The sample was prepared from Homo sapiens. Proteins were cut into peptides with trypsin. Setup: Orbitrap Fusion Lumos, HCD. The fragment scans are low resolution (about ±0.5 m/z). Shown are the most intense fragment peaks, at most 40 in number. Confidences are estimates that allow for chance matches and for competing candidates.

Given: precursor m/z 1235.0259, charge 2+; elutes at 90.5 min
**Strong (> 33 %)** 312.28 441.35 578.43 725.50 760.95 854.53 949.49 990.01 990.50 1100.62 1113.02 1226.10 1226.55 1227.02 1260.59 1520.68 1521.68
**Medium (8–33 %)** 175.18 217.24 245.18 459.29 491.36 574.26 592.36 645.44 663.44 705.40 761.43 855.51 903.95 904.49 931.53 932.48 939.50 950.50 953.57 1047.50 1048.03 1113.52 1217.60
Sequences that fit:
1. MIMDTAGNDPYC(cam)FVEFHEHR [almost certain]
Mods: carbamidomethylation on C12
Precursor mass error: +1.0 ppm
Bonds covered: 15 of 19
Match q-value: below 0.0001
Protein: Cytotoxic granule associated RNA binding protein TIA1 (TIA1, P31483)
Location: 38-57
Precursor neutral mass: 2468.037 Da
Annotated peaks: 175.18 y1; 312.28 y2; 441.35 y3; 578.43 y4; 725.50 y5; 854.53 y6; 953.57 y7; 1100.62 y8; 1260.59 y9; 1520.68 y11; 760.95 y11^2; 903.95 y14^2; 939.50 y15^2; 990.01 y16^2; 1047.50 y17^2; 1113.02 y18^2; 245.18 b2; 491.36 b4; 592.36 b5; 663.44 b6; 949.49 b9; 574.26 b5-H2O; 645.44 b6-H2O; 931.53 b9-H2O; 932.48 b9-NH3; 217.24 a2; 1226.10 precursor-H2O^2; 855.51 y6 isotope; 950.50 b9 isotope; 1521.68 y11 isotope